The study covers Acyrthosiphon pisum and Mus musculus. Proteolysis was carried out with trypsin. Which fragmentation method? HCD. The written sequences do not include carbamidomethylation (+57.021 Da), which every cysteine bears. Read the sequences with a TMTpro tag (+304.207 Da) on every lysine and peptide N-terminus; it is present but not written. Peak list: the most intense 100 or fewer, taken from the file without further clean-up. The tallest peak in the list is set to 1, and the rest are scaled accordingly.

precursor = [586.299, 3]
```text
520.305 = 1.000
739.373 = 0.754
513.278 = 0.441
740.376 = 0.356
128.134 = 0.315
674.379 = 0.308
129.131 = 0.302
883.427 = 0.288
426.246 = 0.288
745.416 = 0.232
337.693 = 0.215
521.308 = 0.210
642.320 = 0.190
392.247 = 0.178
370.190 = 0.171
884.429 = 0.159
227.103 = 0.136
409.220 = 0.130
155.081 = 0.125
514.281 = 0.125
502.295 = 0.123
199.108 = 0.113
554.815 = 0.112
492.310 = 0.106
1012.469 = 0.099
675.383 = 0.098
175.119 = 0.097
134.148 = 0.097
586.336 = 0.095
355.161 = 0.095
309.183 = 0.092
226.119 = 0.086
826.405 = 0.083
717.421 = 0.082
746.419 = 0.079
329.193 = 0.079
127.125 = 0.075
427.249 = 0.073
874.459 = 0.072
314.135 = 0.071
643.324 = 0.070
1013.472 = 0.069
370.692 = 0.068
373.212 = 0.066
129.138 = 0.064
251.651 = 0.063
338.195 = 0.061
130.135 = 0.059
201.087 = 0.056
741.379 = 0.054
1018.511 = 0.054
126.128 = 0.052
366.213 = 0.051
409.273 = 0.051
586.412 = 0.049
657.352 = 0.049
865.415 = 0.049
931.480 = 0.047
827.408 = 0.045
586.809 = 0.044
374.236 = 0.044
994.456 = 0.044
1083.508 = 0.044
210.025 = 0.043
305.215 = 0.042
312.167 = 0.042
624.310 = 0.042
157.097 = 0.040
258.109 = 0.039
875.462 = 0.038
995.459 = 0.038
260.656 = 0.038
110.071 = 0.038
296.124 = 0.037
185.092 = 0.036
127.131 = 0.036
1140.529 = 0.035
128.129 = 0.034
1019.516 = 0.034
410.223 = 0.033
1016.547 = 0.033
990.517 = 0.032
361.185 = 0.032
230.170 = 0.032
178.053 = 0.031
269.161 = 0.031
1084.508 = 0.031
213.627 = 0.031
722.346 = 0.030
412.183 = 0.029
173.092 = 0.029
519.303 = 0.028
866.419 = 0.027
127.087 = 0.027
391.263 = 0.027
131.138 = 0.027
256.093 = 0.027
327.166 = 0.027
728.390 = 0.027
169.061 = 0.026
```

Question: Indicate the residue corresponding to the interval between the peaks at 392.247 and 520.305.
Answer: That is a gap of 128.058, so it matches glutamine (Q) (residue mass 128.059).

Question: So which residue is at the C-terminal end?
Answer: That is arginine (R).

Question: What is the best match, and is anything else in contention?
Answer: SQPGAEGSPESPPGR
Match confidence: 99%

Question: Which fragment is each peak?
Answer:
y(1)	175.119
y(3)	329.193
y(4)	426.246
y(4)(2+)	213.627
y(5)	513.278
y(6)	642.320
y(7)	739.373
y(7)(2+)	370.190
y(8)	826.405
y(9)	883.427
y(10)	1012.469
y(11)	1083.508
y(12)	1140.529
b(1)	392.247
b(2)	520.305
b(4)	674.379
b(5)	745.416
b(6)	874.459
b(7)	931.480
b(8)	1018.511
y(3)-NH3	312.167
y(4)-NH3	409.220
y(6)-H2O	624.310
y(7)-NH3	722.346
y(7)-H2O(2+)	361.185
y(9)-H2O	865.415
y(10)-H2O	994.456
b(2)-H2O	502.295
b(4)-NH3	657.352
b(5)-NH3	728.390
a(2)	492.310
a(5)	717.421
a(8)	990.517
int PG-CO	127.087
int PG	155.081
int SP-CO	157.097
int AE-CO	173.092
int SP	185.092
int PE-CO	199.108
int AE	201.087
int QP	226.119
int PE	227.103
int GAE	258.109
int SPE-H2O	296.124
int SPE	314.135
int PGAE	355.161
int PGAEG	412.183
cleaved tag	305.215
tag reporter	126.128
tag reporter	127.125
tag reporter	127.131
tag reporter	128.129
tag reporter	128.134
tag reporter	129.131
tag reporter	129.138
tag reporter	130.135
tag reporter	131.138
tag reporter	134.148
y(7)(2+) M+1	370.692
y(4)-NH3 M+1	410.223
y(4) M+1	427.249
y(5) M+1	514.281
b(2) M+1	521.308
y(6) M+1	643.324
b(4) M+1	675.383
y(7) M+1	740.376
y(7) M+2	741.379
b(5) M+1	746.419
y(8) M+1	827.408
y(9)-H2O M+1	866.419
b(6) M+1	875.462
y(9) M+1	884.429
y(10)-H2O M+1	995.459
y(10) M+1	1013.472
b(8) M+1	1019.516
y(11) M+1	1084.508

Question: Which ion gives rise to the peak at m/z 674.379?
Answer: The ion at m/z 674.379 is b(4), corresponding to the first 4 residues (SQPG), charge 1+.

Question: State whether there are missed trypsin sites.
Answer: No, none.